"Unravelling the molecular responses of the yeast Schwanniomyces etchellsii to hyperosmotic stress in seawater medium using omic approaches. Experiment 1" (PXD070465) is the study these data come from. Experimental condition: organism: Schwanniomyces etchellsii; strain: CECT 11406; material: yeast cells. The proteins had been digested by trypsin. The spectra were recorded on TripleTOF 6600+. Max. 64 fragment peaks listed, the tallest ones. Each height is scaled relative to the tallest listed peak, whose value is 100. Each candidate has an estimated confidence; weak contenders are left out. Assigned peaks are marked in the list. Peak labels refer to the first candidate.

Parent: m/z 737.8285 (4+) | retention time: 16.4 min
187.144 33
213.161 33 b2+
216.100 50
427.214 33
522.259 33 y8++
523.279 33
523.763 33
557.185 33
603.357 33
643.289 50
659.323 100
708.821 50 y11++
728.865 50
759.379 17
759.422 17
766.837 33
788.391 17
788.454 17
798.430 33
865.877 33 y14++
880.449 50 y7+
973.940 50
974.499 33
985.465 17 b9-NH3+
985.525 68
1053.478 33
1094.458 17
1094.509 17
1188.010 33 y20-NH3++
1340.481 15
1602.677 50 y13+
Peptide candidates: {"VLESQSTQESEQADEDEYGFHINHR": "90%"}
Modifications: none
Theoretical neutral mass: 2947.2856 Da
Mass error: -0.3 ppm
Matched intensity: 27%
Measured neutral mass: 2947.285 Da
Order taken from the database: V1-L2, E3-E11, A13-D14, E15-E17, G19-R25